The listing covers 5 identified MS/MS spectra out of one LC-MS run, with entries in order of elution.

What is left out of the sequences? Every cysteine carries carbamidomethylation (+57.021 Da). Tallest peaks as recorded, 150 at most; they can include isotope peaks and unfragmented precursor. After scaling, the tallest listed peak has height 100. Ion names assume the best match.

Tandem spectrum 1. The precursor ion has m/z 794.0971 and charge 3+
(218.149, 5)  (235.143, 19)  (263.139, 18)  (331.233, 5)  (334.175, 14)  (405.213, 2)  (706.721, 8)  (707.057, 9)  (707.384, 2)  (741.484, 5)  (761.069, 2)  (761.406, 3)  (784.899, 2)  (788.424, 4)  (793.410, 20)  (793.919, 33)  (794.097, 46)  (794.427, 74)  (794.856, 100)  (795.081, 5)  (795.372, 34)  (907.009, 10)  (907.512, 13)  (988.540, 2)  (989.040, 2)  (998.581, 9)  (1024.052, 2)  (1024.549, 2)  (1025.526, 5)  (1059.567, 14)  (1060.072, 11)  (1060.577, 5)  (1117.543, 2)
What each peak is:
y2 +AK	218.149
y3 +L	331.233
y7	741.484
y9 +EQ	998.581
y16²⁺	907.009
y17²⁺ +Y	988.540
y18²⁺ +A	1024.052
y19²⁺ +A	1059.567
y19³⁺	706.721
y20³⁺ +Y	761.069
b2 +VY	263.139
b3 +A	334.175
b4 +A	405.213
b10	1117.543
b18²⁺	1025.526
a2	235.143
parent-NH3³⁺	788.424
parent³⁺	794.097
y19³⁺ M+1	707.057
y20³⁺ M+1	761.406
parent³⁺ M+1	794.427
y16²⁺ M+1	907.512
y17²⁺ M+1	989.040
y18²⁺ M+1	1024.549
y19²⁺ M+1	1060.072
y19²⁺ M+2	1060.577
Candidate sequences: {"VYAAYHQAVNHKEQPTVILAK": "90%"}
Monoisotopic mass: 2379.2699 Da
Precursor error: -0.2 ppm
Order taken from the database: H6-N10, H11-K12, E13-Q14, P15-I18, A20-K21

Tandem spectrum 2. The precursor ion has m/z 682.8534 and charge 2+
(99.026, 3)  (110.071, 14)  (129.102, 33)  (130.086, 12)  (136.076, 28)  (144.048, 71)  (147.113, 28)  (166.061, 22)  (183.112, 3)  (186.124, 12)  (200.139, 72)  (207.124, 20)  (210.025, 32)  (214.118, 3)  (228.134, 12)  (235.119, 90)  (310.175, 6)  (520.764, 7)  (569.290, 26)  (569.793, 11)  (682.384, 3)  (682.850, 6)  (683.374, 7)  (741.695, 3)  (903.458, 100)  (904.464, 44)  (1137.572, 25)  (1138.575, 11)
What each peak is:
y1 +K	147.113
y2 +Y	310.175
y7	903.458
y8²⁺ +H	520.764
y9 +P	1137.572
y9²⁺	569.290
b2 +NL	228.134
y1-H2O	129.102
y1-NH3	130.086
a2	200.139
parent²⁺	682.850
internal PH-CO	207.124
internal PH	235.119
Imm-H	110.071
Imm-Y	136.076
y9²⁺ M+1	569.793
y7 M+1	904.464
y9 M+1	1138.575
Candidate sequences: {"NLPHPIGYYYK": "99%"}
Monoisotopic mass: 1363.6925 Da
Precursor error: -0.2 ppm
Order taken from the database: N1-L2, P5-Y9

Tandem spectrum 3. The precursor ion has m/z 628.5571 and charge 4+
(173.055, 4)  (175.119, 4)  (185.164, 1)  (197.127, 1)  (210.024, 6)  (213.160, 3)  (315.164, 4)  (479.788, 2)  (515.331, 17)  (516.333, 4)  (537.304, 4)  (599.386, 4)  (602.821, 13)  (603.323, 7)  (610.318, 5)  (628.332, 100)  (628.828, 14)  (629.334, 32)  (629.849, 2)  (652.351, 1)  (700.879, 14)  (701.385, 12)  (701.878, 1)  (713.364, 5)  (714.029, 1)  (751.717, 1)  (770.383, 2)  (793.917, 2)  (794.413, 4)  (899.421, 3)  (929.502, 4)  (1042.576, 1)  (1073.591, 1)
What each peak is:
y1 +R	175.119
y5	515.331
y9²⁺	479.788
y10 +D	1073.591
y10²⁺	537.304
y11²⁺ +M	602.821
y12²⁺ +V	652.351
y13²⁺ +P	700.879
y15²⁺ +GE	793.917
y19³⁺	713.364
b2 +DG	173.055
internal PV	197.127
internal KGE	315.164
y5 M+1	516.333
y11²⁺ M+1	603.323
y13²⁺ M+1	701.385
y15²⁺ M+1	794.413
Candidate sequences: {"DGSNFEFKGEPVMDSDKIGIAVR": "90%"}
Monoisotopic mass: 2510.2111 Da
Precursor error: -4.7 ppm
Order taken from the database: D1-G2, S3-N4, F5-K8, G9-E10, S15-I18, G19-V22

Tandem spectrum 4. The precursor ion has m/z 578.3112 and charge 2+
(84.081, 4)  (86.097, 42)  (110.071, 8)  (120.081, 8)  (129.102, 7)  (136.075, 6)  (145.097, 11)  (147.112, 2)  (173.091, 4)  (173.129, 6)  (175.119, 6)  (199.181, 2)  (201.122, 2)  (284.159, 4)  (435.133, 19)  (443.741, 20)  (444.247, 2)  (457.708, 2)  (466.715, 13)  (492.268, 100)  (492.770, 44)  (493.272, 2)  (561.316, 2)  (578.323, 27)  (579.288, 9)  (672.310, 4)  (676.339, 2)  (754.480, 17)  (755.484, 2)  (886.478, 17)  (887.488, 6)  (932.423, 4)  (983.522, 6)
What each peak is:
y1 +R	175.119
y4 +WSL	561.316
y5 +D	676.339
y7 +PL	886.478
y7²⁺	443.741
y8 +P	983.522
y8²⁺	492.268
b2 +TA	173.091
a2	145.097
internal SL-CO	173.129
internal SL	201.122
Imm-L/I	86.097
y7²⁺ M+1	444.247
y8²⁺ M+1	492.770
y8²⁺ M+2	493.272
y7 M+1	887.488
Candidate sequences: {"TAPPLDWSLR": "99%"}
Monoisotopic mass: 1154.6084 Da
Precursor error: -0.5 ppm
Order taken from the database: T1-A2, P4-L5, W7-L9

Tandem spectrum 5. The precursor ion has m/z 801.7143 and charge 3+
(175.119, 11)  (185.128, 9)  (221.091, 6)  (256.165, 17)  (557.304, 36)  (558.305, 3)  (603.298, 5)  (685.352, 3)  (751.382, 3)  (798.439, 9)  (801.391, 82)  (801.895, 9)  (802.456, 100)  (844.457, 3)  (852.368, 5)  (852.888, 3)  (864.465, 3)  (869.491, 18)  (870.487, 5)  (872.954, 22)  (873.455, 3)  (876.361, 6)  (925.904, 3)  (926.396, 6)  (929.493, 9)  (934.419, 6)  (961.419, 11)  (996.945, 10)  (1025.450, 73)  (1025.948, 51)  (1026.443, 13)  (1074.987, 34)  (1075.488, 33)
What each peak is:
y1 +R	175.119
y5	557.304
y6 +Q	685.352
y7 +L	798.439
y8 +A	869.491
b2 +GY	221.091
internal ALA	256.165
y5 M+1	558.305
y8 M+1	870.487
Candidate sequences: {"GYVMTDDYAGYNALALQPGVER": "90%"}
Monoisotopic mass: 2402.1213 Da
Precursor error: -0.1 ppm
Order taken from the database: G1-Y2, V3-L14, P18-E21

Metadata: Sample from Pseudomonas putida KT2440. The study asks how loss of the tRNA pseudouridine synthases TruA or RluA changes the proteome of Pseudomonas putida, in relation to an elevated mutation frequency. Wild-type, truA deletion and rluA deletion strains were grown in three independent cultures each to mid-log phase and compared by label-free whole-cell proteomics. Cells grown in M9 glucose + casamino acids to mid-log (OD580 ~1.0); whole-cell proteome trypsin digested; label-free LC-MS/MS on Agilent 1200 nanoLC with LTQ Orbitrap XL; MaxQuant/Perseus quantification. Sample details: strain: PaW85 (KT2440 isogenic); material: whole cells; genotype: truA deletion; medium: M9 glucose + casamino acids; time: mid-log phase. Digestion was done with trypsin. For these measurements the instrument was LTQ Orbitrap XL.